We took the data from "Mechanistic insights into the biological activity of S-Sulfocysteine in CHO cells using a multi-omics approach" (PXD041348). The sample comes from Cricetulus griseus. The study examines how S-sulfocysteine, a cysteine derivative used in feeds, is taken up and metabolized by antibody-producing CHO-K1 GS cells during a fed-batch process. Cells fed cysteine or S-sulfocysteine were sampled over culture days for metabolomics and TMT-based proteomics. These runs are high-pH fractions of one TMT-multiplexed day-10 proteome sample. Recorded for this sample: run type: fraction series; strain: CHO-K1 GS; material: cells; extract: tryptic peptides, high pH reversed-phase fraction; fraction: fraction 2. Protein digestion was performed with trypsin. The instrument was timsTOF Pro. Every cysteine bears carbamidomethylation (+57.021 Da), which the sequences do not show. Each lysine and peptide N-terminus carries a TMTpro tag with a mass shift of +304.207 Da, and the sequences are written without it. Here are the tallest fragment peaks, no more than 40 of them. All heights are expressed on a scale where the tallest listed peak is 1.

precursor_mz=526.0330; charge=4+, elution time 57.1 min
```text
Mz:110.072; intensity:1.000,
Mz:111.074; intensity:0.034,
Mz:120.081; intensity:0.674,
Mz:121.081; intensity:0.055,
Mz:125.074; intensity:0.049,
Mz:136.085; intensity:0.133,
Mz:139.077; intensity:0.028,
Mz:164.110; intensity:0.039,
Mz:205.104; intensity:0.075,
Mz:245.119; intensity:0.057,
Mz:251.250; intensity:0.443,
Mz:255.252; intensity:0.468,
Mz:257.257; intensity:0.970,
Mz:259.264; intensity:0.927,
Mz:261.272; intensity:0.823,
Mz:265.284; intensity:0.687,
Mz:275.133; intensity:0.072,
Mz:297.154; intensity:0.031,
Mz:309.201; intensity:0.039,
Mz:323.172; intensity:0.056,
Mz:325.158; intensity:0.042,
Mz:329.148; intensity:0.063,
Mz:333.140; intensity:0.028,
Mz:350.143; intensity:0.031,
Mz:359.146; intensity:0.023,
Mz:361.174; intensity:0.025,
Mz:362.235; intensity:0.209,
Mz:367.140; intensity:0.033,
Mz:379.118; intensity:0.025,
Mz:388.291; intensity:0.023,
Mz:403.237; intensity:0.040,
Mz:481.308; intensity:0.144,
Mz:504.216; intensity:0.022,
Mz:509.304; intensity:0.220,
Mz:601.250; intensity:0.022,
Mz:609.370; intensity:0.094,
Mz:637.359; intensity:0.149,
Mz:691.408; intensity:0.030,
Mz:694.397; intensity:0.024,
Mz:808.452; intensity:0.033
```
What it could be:
- GFQVAPDHHNDQK, strong
Calculated mass: 2100.0998 Da | Share of listed intensity explained: 33% | Backbone bonds with an ion: 5 of 12 | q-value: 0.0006
Ions assigned: 110.07 [imm. H], 120.08 [imm. F], 509.30 [b2], 362.24 [b1], 637.36 [b3], 481.31 [a2], 609.37 [a3], 111.07 [imm. H+i], 808.45 [y4], 350.14 [internal PDH], 694.40 [y3], 601.25 [internal PDHHN]